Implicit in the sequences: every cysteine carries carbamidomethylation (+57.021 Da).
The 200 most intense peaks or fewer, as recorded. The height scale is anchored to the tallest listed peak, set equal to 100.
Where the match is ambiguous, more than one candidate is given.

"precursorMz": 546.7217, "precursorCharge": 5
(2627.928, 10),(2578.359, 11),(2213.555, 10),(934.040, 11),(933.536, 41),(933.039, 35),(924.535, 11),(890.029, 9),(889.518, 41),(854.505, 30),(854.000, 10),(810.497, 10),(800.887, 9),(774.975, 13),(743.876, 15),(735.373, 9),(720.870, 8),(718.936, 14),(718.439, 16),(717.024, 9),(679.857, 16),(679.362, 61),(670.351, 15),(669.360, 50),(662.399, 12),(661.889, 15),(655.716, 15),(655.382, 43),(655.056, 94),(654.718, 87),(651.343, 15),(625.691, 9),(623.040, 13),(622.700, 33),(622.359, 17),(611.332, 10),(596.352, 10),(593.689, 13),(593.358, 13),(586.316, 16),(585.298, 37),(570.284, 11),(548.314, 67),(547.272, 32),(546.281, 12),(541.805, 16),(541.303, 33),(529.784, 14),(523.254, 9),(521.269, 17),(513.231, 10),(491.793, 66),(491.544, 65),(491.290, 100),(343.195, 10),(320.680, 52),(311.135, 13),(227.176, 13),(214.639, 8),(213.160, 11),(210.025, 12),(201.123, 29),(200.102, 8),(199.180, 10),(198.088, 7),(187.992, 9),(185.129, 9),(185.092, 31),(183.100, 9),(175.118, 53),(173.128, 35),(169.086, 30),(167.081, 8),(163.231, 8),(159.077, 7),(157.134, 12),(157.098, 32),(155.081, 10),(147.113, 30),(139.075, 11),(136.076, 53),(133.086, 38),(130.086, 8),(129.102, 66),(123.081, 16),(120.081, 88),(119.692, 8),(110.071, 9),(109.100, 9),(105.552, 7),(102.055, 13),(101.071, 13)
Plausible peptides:
* QAQIEVVPSASALIIKALKEPPRDR	0.99
Mods: none; Elemental formula: C121H209N35O36; Bonds covered: 14 of 24; Species: Homo sapiens
Annotated peaks: 175.118 y1, 320.680 y5 2+, 541.303 y9 2+, 661.889 y11 2+, 718.439 y12 2+, 774.975 y13 2+, 810.497 y14 2+, 854.000 y15 2+, 889.518 y16 2+, 593.358 y16 3+, 933.039 y17 2+, 622.359 y17 3+, 654.718 y18 3+, 200.102 b2, 570.284 b5, 669.360 b6, 596.352 y10-H2O 2+, 924.535 y17-NH3 2+, 311.135 b3-NH3, 651.343 b6-H2O, 101.071 a1, 343.195 internal-ASAL, 102.055 immonium E, 541.805 y9 2+ iso1, 593.689 y16 3+ iso1, 655.056 y18 3+ iso1, 718.936 y12 2+ iso1, 933.536 y17 2+ iso1, 934.040 y17 2+ iso2

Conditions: Sample origin: Homo sapiens. Sample conditions: strain: primary erythroid progenitor (CFU-E) cells; material: whole cell lysate; clinical group: healthy donor; treatment: unstimulated, growth factor deprived; method: label-free LC-MS/MS, Q Exactive. Proteins were proteolysed with trypsin. These are HCD spectra.